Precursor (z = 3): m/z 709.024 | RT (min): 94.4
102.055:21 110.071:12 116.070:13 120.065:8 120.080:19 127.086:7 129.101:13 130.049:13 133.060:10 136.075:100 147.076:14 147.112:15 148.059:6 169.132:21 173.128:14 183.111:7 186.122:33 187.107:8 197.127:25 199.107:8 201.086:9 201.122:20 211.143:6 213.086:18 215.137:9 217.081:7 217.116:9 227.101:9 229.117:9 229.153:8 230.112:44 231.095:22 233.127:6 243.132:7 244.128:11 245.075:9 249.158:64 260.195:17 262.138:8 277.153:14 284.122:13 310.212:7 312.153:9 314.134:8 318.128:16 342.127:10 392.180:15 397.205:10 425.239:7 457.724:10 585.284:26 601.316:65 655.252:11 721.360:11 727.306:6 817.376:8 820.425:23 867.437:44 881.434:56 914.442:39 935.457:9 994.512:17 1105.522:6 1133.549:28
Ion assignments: imm(E) 102.055, imm(H) 110.071, imm(F) 120.080, y1-H2O 129.101, imm(Y) 136.075, y1 147.112, a2 249.158, y2 260.195, b2 277.153, internal PTD 314.134, internal DPE 342.127, b3 392.180, y8++ 457.724, y5 601.316, internal PTDPED 655.252, internal PPLHEF 721.360, y15++ 867.437, y8 914.442
Leading candidate: YLDPPLHEFVPTDPEDIK (confidence 90%)
Calculated monoisotopic mass: 2124.0415 Da
Backbone bonds with an ion: 6 of 17
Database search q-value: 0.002
Protein: Pyruvate, phosphate dikinase (ppdK, A0ABX6JF43)
Measured neutral mass: 2124.050 Da

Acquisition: The sample was sourced from Blautia producta ATCC 27340 = DSM 2950. Recorded for this sample: strain: DSM 2950; genome: CP039126; material: cells; time: exponential phase; medium: YCFA; extract: low-molecular-weight fraction, basic depletion (ACN/TEAB). The proteins had been digested by trypsin. Frag. method: HCD.